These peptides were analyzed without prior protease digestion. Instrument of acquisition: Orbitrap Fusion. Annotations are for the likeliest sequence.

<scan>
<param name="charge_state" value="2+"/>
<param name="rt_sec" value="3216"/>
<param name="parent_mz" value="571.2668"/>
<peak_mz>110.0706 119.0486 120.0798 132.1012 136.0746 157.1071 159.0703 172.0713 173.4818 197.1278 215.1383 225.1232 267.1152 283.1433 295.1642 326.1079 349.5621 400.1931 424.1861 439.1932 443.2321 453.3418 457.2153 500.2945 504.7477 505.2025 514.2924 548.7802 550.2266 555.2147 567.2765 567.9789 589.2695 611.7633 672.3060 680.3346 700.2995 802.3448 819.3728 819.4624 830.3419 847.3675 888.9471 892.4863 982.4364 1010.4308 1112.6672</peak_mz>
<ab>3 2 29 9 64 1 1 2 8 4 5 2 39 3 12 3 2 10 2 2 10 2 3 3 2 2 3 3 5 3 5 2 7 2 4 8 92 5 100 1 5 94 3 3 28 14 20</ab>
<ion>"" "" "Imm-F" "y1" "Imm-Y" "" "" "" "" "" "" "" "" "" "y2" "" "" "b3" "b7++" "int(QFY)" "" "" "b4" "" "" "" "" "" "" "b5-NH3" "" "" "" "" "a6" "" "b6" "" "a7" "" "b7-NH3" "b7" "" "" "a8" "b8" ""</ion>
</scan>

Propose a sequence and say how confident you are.
1. RQDGDQFYI - firm

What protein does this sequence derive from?
Cellular retinoic acid-binding protein 1 (CRABP1, P29762), residues 45 to 53.

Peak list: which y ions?
y1 and y2.

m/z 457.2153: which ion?
For m/z 457.2153, the assignment is b4: the first 4 residues (RQDG), charge 1+.